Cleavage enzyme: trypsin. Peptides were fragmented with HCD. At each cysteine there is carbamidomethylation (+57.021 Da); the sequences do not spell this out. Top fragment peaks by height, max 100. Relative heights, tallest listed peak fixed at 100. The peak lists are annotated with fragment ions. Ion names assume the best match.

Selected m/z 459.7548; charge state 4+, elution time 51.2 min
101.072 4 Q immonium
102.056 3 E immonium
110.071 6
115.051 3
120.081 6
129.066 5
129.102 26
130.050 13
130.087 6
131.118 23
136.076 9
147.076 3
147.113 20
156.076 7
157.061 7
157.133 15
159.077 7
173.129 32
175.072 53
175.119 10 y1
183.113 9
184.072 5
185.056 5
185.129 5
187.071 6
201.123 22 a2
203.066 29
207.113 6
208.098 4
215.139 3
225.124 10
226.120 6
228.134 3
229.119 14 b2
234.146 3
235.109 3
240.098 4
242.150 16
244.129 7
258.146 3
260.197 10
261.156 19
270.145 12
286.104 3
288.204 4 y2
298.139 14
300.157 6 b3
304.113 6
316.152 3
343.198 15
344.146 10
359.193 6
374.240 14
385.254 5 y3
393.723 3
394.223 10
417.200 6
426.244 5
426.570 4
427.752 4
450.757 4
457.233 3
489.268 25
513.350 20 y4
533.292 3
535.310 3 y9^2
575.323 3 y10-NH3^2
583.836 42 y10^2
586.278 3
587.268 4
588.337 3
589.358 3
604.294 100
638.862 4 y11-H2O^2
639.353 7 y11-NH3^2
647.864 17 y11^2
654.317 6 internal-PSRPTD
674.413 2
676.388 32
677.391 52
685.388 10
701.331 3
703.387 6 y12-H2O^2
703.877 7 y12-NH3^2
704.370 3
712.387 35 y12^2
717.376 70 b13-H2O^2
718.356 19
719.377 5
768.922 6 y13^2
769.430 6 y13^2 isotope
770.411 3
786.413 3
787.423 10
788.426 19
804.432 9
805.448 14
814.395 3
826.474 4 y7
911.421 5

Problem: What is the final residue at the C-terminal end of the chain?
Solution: Arginine (R).

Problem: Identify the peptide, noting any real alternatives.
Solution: IDAIEQPSRPTDKPLR 99%

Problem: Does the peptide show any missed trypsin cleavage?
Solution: No missed sites.

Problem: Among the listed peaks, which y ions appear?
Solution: y1, y2, y3, y4, y7, y9, y10, y11, y12 and y13.

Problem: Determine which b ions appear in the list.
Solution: b2 and b3.